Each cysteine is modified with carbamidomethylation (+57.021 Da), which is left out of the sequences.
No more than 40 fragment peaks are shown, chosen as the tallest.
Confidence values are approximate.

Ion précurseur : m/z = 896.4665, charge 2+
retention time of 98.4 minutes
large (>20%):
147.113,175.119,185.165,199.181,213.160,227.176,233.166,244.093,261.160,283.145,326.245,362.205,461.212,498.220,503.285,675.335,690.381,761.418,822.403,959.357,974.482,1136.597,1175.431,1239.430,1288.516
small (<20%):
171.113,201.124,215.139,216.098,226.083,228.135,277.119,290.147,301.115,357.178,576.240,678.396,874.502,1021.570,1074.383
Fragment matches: y1 147.113, y3 362.205, y6 690.381, y7 761.418, y8 874.502, y9 1021.570, y10 1136.597, b2 171.113
Likeliest peptide: IGENEIDFIATNINTK
P(correct): 90%
Modifications: none
Molecular formula: C78H126N20O28
Error: +7.5 ppm
Explained intensity: 17%
Species: Fusobacterium nucleatum

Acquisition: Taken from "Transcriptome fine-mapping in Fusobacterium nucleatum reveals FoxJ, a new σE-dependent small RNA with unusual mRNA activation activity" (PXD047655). Source species: Fusobacterium nucleatum subsp. nucleatum ATCC 23726. Experimental condition: strain: ATCC 23726; material: cells; genome: NZ_CP028109.1. Enzyme used for proteolysis: trypsin. Setup: Orbitrap Fusion, HCD.